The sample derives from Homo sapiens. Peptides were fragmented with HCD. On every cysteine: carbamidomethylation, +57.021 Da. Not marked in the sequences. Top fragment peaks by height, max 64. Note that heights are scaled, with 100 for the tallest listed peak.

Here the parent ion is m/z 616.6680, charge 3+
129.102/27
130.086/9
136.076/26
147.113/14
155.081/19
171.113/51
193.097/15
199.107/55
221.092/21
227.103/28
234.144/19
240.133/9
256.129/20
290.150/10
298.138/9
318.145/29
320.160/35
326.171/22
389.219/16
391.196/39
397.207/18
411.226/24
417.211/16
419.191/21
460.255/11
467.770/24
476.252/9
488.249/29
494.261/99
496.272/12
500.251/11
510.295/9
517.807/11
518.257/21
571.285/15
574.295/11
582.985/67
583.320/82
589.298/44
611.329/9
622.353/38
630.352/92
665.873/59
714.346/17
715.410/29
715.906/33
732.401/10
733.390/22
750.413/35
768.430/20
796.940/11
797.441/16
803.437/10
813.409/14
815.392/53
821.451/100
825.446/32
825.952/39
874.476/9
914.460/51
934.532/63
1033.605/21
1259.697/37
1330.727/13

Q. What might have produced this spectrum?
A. TPGYVAPEVLAQKPYSK
Probability: 98%

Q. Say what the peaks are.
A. 129.102 y_1-H2O | 130.086 y_1-NH3 | 136.076 Y immonium | 147.113 y_1 | 155.081 int. PG | 171.113 a_2 | 193.097 int. GY-CO | 199.107 b_2 | 221.092 int. GY | 227.103 int. PE | 234.144 y_2 | 256.129 b_3 | 298.138 int. APE | 318.145 int. PGY | 320.160 int. GYV | 326.171 int. PEV | 389.219 int. KPY | 391.196 a_4 | 397.207 y_3 | 411.226 y_7²⁺ | 417.211 int. PGYV | 419.191 b_4 | 467.770 y_8²⁺ | 476.252 y_4-H2O | 488.249 int. PGYVA | 494.261 y_4 | 500.251 b_5-H2O | 510.295 int. PEVLA | 518.257 b_5 | 571.285 b_6-H2O | 582.985 y_16³⁺ | 583.320 y_16³⁺ iso1 | 589.298 b_6 | 622.353 y_5 | 630.352 y_11²⁺ | 665.873 y_12²⁺ | 715.410 y_13²⁺ | 715.906 y_13²⁺ iso1 | 732.401 y_6-H2O | 733.390 y_6-NH3 | 750.413 y_6 | 796.940 y_14²⁺ | 797.441 y_14²⁺ iso1 | 803.437 y_7-H2O | 815.392 b_8 | 821.451 y_7 | 825.446 y_15²⁺ | 825.952 y_15²⁺ iso1 | 914.460 b_9 | 934.532 y_8 | 1033.605 y_9 | 1259.697 y_11 | 1330.727 y_12